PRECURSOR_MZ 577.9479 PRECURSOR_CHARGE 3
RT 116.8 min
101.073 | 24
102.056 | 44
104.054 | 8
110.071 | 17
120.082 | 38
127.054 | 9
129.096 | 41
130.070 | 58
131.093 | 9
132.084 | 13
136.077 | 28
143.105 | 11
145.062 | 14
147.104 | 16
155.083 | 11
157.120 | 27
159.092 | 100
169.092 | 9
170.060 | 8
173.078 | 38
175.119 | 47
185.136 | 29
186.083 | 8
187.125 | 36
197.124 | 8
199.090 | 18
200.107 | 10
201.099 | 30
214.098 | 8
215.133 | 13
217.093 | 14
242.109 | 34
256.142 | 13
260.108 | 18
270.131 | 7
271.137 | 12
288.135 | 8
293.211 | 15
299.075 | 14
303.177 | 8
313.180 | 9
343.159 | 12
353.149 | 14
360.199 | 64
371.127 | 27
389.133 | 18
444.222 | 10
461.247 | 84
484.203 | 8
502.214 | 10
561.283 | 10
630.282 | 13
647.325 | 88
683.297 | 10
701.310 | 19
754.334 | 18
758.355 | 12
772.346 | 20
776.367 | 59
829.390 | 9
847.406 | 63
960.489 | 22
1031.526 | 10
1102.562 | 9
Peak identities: 175.12 y1+ +R | 303.18 y2+ +Q | 360.20 y3+ +G | 461.25 y4+ +T | 647.33 y5+ +W | 776.37 y6+ +E | 847.41 y7+ +A | 960.49 y8+ +L | 1031.53 y9+ +A | 1102.56 y10+ +A | 389.13 b4+ | 502.21 b5+ +I | 701.31 b7+ +QA | 772.35 b8+ +A | 444.22 y4-NH3+ | 758.36 y6-H2O+ | 829.39 y7-H2O+ | 484.20 b5-H2O+ | 683.30 b7-H2O+ | 754.33 b8-H2O+ | 145.06 a2+ | 288.14 int(WT) | 102.06 imm. E | 159.09 imm. W
Sequence: DGSEIQAALAEWTGQR - 99%
Chemical formula: C73H114N22O27; Monoisotopic mass: 1730.8224 Da; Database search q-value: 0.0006; Residues whose order the peaks leave open: D1-E4

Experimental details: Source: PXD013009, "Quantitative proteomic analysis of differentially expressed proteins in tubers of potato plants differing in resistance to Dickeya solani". Sample species: Solanum tuberosum. Sample conditions: material: tuber tissue. The proteins underwent trypsin digestion. For these measurements the instrument was Q Exactive.